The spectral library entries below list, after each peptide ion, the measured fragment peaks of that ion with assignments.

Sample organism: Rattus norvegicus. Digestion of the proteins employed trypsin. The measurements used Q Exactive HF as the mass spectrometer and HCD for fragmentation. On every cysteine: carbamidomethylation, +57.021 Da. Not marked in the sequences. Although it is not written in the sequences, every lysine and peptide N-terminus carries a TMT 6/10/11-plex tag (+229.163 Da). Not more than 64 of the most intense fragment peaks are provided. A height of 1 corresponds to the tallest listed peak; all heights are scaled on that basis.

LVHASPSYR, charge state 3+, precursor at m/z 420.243
101.071 / 0.048 | 110.072 / 1.000 imm(H) | 112.087 / 0.085 imm(R-NH3) | 115.087 / 0.039 | 116.071 / 0.043 |
120.081 / 0.145 | 136.076 / 0.143 imm(Y) | 143.045 / 0.046 | 158.092 / 0.079 y1-NH3 | 175.103 / 0.039 |
175.119 / 0.783 y1 | 207.112 / 0.063 | 217.345 / 0.035 | 217.370 / 0.162 | 219.150 / 0.139 |
230.170 / 0.269 tag ion | 233.164 / 0.073 | 247.143 / 0.071 | 248.180 / 0.091 | 257.165 / 0.065 |
261.636 / 0.061 y4²⁺ | 274.117 / 0.075 | 276.196 / 0.085 | 290.194 / 0.347 b3²⁺ | 301.206 / 0.041 |
304.298 / 0.037 | 315.258 / 0.038 a1 | 325.711 / 0.051 b4²⁺ | 343.255 / 0.143 b1 | 352.066 / 0.055 |
360.220 / 0.035 b5-H2O²⁺ | 361.101 / 0.083 | 363.251 / 0.034 | 369.227 / 0.064 b5²⁺ | 376.276 / 0.309 |
386.217 / 0.074 | 404.227 / 0.107 | 411.752 / 0.034 | 414.234 / 0.034 p-H2O³⁺ | 414.328 / 0.045 a2 |
425.212 / 0.044 y3 | 442.324 / 0.480 b2 | 447.311 / 0.035 | 476.279 / 0.072 | 487.292 / 0.037 |
491.278 / 0.048 | 505.240 / 0.044 y4-NH3 | 513.336 / 0.093 | 516.332 / 0.054 | 522.266 / 0.293 y4 |
534.253 / 0.053 | 536.306 / 0.085 | 537.310 / 0.115 | 579.379 / 0.058 b3 | 580.330 / 0.048 |
605.378 / 0.070 | 609.298 / 0.202 y5 | 647.337 / 0.036 | 680.338 / 0.158 y6 | 682.343 / 0.052 |
683.326 / 0.040 | 684.334 / 0.090 | 685.350 / 0.035 | 686.341 / 0.045
ID confidence: 99%